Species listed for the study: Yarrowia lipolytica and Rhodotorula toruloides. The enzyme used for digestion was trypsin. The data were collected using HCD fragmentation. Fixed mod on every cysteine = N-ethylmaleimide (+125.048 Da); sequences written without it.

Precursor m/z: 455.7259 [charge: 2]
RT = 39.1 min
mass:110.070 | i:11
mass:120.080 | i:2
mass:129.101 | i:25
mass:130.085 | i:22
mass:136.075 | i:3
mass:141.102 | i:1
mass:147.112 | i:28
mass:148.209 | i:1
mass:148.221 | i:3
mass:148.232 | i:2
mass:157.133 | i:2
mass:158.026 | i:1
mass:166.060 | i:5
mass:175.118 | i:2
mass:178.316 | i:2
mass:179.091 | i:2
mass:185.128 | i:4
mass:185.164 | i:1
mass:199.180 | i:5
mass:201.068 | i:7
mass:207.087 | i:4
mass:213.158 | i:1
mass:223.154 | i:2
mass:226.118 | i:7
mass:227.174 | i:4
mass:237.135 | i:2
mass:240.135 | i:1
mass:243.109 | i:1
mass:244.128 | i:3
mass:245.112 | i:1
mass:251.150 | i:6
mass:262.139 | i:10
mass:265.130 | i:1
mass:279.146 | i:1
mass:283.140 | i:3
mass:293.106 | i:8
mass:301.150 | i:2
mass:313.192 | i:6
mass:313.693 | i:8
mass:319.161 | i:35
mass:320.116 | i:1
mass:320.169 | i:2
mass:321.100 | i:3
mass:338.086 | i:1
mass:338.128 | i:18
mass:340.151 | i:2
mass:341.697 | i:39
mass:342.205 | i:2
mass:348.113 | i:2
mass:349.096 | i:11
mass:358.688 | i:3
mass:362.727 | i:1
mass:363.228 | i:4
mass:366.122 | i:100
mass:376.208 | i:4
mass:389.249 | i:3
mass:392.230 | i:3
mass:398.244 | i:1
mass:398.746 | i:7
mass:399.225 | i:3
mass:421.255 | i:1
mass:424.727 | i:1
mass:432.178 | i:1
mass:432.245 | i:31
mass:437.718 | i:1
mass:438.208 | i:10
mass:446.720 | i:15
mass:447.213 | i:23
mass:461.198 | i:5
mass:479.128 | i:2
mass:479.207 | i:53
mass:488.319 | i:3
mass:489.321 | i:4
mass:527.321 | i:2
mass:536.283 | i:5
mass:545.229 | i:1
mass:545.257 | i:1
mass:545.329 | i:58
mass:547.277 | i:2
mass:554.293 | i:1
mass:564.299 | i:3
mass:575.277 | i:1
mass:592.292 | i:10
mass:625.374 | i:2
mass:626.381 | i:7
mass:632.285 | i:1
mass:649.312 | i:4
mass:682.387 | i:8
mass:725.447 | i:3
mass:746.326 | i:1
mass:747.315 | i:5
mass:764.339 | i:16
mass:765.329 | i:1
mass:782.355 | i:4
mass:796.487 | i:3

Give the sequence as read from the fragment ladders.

Neutral mass 909.437 Da (precursor m/z 455.7259, 2+).

y series, read from the C-terminus, starting from water plus a proton (19.018):
y1 147.112: +128.094 = K
y2 262.139: +115.027 = D
y3 319.161: +57.022 = G
y4 432.245: +113.084 = L/I
y5 545.329: +113.084 = L/I
y6 682.387: +137.058 = H
From the end of the y ladder to the whole peptide (MH+): 228.06 = C(+125.05)

In the b series, reading runs from the N-terminus and begins at a proton (1.007):
b2 366.122: +365.115 = a gap that fits C(+125.05) + H (order open)
b3 479.207: +113.085 = L/I
b4 592.292: +113.085 = L/I
b5 649.312: +57.020 = G
b6 764.339: +115.027 = D
From the last b ion up to MH+ less water: 128.09 = K

The spectrum is assigned to CHLIGDK, calculated mass 909.438 Da. The ladders do not distinguish L from I.

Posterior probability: 99%
Identified fragments:
- 110.07: H immonium
- 129.10: y1-H2O
- 130.09: y1-NH3
- 147.11: y1
- 199.18: internal-LI-CO
- 201.07: a1
- 223.15: internal-HL-CO
- 227.17: internal-LI
- 244.13: y2-H2O
- 245.11: y2-NH3
- 251.15: internal-HL
- 262.14: y2
- 301.15: y3-H2O
- 319.16: y3
- 338.13: a2
- 341.70: y6++
- 348.11: b2-H2O
- 366.12: b2
- 399.23: internal-LIGD
- 421.26: internal-HLIG
- 432.25: y4
- 446.72: precursor-H2O++
- 447.21: precursor-NH3++
- 461.20: b3-H2O
- 479.21: b3
- 527.32: y5-H2O
- 545.33: y5
- 564.30: a4
- 592.29: b4
- 649.31: b5
- 682.39: y6
- 746.33: b6-H2O
- 764.34: b6